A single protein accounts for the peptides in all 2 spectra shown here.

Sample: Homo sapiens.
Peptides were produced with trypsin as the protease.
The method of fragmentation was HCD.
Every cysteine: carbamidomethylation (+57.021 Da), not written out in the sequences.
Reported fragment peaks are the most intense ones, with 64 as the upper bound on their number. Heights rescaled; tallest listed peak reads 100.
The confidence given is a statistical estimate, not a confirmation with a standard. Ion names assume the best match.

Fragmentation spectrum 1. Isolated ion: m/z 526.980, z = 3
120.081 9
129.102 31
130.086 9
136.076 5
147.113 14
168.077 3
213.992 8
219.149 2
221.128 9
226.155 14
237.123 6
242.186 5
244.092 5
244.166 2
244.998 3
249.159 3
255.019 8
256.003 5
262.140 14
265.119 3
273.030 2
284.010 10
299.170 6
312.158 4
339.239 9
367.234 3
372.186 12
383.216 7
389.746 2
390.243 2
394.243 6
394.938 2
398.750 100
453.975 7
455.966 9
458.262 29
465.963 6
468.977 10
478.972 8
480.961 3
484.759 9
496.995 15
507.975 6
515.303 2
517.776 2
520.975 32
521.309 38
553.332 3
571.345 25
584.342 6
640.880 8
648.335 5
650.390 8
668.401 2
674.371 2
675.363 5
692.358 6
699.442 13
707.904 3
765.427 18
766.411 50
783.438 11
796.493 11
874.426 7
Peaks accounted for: 398.750 [y(7)^2+]; 766.411 [b(7)-17]; 521.309 [prec-17^3+]; 520.975 [prec-18^3+]; 129.102 [y(1)-18]; 458.262 [y(4)]; 571.345 [y(5)]; 765.427 [b(7)-18]; 226.155 [internal-PK]; 147.113 [y(1)]; 262.140 [y(2)]; 699.442 [y(6)]; 372.186 [internal-KQD]; 783.438 [b(7)]; 796.493 [y(7)]; 130.086 [y(1)-17]; 339.239 [internal-PKL]; 650.390 [b(6)-18]; 640.880 [y(11)^2+]; 383.216 [b(7)-18^2+]; 584.342 [y(10)^2+]; 299.170 [b(3)]; 394.243 [b(4)-18]; 244.092 [internal-QD]; 242.186 [internal-IK]; 312.158 [internal-PVD]; 553.332 [y(5)-18]; 707.904 [b(13)-18^2+]; 168.077 [b(2)-18]; 389.746 [y(7)-18^2+]; 668.401 [b(6)]; 390.243 [y(7)-17^2+]
Putative peptide: QGIIKQDPKLPVDK
P(correct): 99%
Also possible: none found

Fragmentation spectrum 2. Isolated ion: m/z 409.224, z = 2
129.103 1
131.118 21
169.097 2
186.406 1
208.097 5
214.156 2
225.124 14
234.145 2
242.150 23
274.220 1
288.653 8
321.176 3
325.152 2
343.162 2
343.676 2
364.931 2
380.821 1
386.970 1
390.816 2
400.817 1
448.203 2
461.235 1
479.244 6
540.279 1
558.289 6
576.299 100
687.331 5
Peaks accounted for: 576.299 [y(6)]; 242.150 [b(2)]; 225.124 [b(2)-17]; 288.653 [y(6)^2+]; 479.244 [y(5)]; 558.289 [y(6)-18]; 687.331 [y(7)-17]; 321.176 [y(3)]; 234.145 [y(2)]; 214.156 [a(2)]; 169.097 [internal-PA]; 343.162 [internal-PASS]; 343.676 [y(7)-18^2+]; 461.235 [y(5)-18]; 129.103 [y(1)-18]
Putative peptide: LQPASSSK
P(correct): 98%
Also possible: none found

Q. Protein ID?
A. ADP-ribosylation factor-binding protein GGA2 (GGA2, Q9UJY4).

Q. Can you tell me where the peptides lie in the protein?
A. QGIIKQDPKLPVDK (158-171), LQPASSSK (546-553).

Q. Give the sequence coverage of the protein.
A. The covered part amounts to 22 of 613 residues (4%).